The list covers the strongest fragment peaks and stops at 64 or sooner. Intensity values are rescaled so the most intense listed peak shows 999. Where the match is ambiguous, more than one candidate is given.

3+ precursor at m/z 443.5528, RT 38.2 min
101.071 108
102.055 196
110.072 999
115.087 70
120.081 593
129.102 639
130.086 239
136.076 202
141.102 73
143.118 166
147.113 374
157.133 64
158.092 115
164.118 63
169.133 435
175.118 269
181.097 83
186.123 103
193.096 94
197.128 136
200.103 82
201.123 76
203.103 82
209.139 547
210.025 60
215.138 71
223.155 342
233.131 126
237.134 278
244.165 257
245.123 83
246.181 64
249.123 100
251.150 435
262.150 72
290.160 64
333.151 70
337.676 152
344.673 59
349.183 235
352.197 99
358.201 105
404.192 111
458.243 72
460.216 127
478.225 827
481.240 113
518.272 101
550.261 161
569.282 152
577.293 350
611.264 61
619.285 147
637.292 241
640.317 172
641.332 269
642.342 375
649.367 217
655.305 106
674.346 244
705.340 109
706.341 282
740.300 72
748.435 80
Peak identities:
imm E 102.06
imm H 110.07
y1-NH3 158.09
y1 175.12
a2 223.16
y2-NH3 245.12
b2 251.15
y2 262.15
y6++ 337.68
y3 349.18
b3 352.20
y4-H2O 460.22
y4 478.23
b4 481.24
b5-H2O 550.26
y5 577.29
b6-H2O 637.29
b6 655.31
y6 674.35
Leading candidate: HITESSPVESSR (confidence 99%)
Mods: none; Chemical formula: C54H89N17O22; Theoretical neutral mass: 1327.6368 Da; Error: -0.2 ppm; Share of listed intensity explained: 40%; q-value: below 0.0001; Protein: Periplakin isoform X1 (ppl, A0AC58IPA3); Protein's organism: Danio rerio; Measured neutral mass: 1327.637 Da; Order taken from the database: H1-I2
Further peaks fit a co-eluting peptide: HVFGQAVK/2 at m/z 443.25, with y1 147.11, b2 237.13, y2 246.18, b5 569.28, b6 640.32, y6 649.37, y7 748.44

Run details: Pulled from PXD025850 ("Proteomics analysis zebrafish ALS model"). Organism: Danio rerio. Protease for the digest: trypsin. Measurements were performed with Q Exactive as the instrument.